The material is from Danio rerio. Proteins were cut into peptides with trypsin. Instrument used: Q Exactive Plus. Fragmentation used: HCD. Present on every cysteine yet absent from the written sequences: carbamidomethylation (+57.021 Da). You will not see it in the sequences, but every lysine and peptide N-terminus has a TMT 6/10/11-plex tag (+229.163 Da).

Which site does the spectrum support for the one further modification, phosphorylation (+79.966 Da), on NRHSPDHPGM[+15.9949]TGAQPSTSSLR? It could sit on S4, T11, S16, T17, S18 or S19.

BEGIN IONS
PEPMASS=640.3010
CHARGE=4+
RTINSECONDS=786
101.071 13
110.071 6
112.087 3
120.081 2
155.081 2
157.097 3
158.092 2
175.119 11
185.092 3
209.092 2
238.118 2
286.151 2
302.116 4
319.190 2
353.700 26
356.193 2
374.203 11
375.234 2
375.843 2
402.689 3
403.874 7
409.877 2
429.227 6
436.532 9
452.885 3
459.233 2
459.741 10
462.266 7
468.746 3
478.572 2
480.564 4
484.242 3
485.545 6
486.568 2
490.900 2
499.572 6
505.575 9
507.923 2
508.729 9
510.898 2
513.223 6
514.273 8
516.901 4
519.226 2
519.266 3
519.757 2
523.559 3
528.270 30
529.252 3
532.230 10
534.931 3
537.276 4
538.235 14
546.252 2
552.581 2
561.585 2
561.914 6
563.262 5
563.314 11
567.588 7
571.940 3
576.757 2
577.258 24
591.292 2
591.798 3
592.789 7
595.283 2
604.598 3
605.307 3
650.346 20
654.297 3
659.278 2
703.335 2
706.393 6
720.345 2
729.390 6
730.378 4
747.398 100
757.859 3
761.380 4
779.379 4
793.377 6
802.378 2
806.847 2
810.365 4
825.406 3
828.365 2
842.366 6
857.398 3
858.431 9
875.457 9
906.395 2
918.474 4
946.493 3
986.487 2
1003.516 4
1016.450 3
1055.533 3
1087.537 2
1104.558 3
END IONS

It is S4, and not T11, that fits b9+++ at 436.532, b6++ at 508.729 and b7++ at 577.258. b7++ at 577.258, y6 at 650.346 and y7 at 747.398 can be matched with the modification on S4, but not with it on S16. Take b7++ at 577.258, y6 at 650.346 and y7 at 747.398: this evidence fits S4 and not T17. Site: S4. Peptide: NRHS[+79.9663]PDHPGM[+15.9949]TGAQPSTSSLR.

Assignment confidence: secure, 99%
Peak labels: 175.119 -> y1 +R, 375.234 -> y3 +SL, 462.266 -> y4 +S, 563.314 -> y5 +T, 650.346 -> y6 +S, 747.398 -> y7 +P, 374.203 -> y7++, 875.457 -> y8 +Q, 946.493 -> y9 +A, 1003.516 -> y10 +G, 1104.558 -> y11 +T, 703.335 -> y14++ +PGM[+15.9949], 319.190 -> b3++ +NRH, 402.689 -> b4++ +S[+79.9663], 1016.450 -> b6 +PD, 508.729 -> b6++, 577.258 -> b7++ +H, 654.297 -> b9++ +PG, 436.532 -> b9+++, 485.545 -> b10+++ +M[+15.9949], 519.226 -> b11+++ +T, 806.847 -> b12++ +G, 538.235 -> b12+++, 842.366 -> b13++ +A, 561.914 -> b13+++, 906.395 -> b14++ +Q, 604.598 -> b14+++, 158.092 -> y1-NH3, 729.390 -> y7-H2O, 730.378 -> y7-NH3, 858.431 -> y8-NH3, 429.227 -> y8-H2O++, 986.487 -> y10-NH3, 1087.537 -> y11-NH3, 706.393 -> b4-H3PO4, 353.700 -> b4-H3PO4++, 918.474 -> b6-H3PO4, 459.741 -> b6-H3PO4++, 1055.533 -> b7-H3PO4, 528.270 -> b7-H3PO4++, 605.307 -> b9-H3PO4++, 757.859 -> b12-H3PO4++, 793.377 -> b13-H3PO4++, 857.398 -> b14-H3PO4++, 155.081 -> internal PG, 157.097 -> internal PS-CO, 185.092 -> internal PS, 302.116 -> internal PGM[+15.9949], 101.071 -> imm Q, 110.071 -> imm H, 112.087 -> imm R-NH3